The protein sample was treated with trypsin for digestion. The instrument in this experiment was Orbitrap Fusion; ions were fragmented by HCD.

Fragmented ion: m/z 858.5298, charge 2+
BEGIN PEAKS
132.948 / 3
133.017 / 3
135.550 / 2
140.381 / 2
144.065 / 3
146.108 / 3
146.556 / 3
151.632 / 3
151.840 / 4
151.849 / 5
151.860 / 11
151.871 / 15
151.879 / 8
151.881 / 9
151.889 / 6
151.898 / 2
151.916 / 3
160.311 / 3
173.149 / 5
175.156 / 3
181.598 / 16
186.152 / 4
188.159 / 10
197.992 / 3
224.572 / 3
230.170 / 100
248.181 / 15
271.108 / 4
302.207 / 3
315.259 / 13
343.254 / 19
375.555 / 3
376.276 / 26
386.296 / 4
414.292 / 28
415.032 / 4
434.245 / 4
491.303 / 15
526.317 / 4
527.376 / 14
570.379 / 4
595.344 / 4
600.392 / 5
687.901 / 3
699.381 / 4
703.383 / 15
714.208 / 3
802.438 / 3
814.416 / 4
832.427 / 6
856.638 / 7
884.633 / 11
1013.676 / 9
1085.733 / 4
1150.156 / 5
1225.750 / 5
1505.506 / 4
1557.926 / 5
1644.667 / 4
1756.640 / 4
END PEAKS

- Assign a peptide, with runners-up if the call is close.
  - [+229.1629]-LAIK[+229.1629]EPDDK[+229.1629] - confident, 99%

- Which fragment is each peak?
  [(376.28, "y1 +K[+229.1629]"), (491.30, "y2 +D"), (703.38, "y4 +PD"), (832.43, "y5 +E"), (595.34, "y6++ +K[+229.1629]"), (343.25, "b1 +[+229.1629]-L"), (414.29, "b2 +A"), (527.38, "b3 +I"), (884.63, "b4 +K[+229.1629]"), (1013.68, "b5 +E"), (1225.75, "b7 +PD"), (814.42, "y5-H2O"), (315.26, "a1"), (386.30, "a2"), (856.64, "a4"), (600.39, "IK[+229.1629]E internal"), (230.17, "whole tag")]

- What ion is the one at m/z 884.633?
  The ion observed at m/z 884.633 is b4. It represents the first 4 residues (LAIK), charge 1+.

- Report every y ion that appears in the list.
  y1, y2, y4, y5 and y6.

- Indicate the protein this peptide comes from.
  ATP-dependent 6-phosphofructokinase, platelet type (Pfkp, P47860), residues 397 to 405.

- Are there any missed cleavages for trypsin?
  Missed cleavage count: 1; located after K4.